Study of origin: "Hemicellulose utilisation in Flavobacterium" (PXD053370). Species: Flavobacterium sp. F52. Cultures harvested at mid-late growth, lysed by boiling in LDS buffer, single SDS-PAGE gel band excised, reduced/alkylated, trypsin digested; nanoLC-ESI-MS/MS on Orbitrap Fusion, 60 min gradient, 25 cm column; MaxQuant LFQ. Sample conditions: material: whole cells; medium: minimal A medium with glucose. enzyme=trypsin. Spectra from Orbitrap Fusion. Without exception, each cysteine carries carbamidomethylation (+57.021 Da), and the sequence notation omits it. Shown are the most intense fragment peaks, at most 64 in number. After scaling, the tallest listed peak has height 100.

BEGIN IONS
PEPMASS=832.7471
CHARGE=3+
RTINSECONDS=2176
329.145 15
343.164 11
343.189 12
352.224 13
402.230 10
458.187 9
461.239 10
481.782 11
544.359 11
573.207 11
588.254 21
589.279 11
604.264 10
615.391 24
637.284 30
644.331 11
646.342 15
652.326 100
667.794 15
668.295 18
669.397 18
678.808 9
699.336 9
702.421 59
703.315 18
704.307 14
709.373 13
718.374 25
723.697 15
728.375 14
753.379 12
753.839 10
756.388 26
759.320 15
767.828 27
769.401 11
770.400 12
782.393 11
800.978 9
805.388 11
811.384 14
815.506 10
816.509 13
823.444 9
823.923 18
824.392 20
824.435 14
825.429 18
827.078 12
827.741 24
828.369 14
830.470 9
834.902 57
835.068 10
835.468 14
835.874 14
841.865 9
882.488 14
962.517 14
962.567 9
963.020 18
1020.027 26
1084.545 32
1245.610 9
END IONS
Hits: {"NDVEDGGKNLYEAEFLSAQLKR": 0.50, "NDVEDGGKNLYEAEFLSAQIKR": 0.50}
The I/L forms fit the peaks equally well.
Observed mass: 2495.219 Da
What each peak is, taking the likeliest candidate:
544.359 y4
615.391 y5
702.421 y6
815.506 y7
962.567 y8
646.342 y11++
962.517 y17++
1020.027 y18++
1084.545 y19++
756.388 y20+++
329.145 b3
458.187 b4
573.207 b5
667.794 b12++
703.315 b13++
767.828 b14++
759.320 b14-NH3++
827.078 prec-NH3+++
461.239 int(AEFL)
668.295 b12++ isotope
963.020 y17++ isotope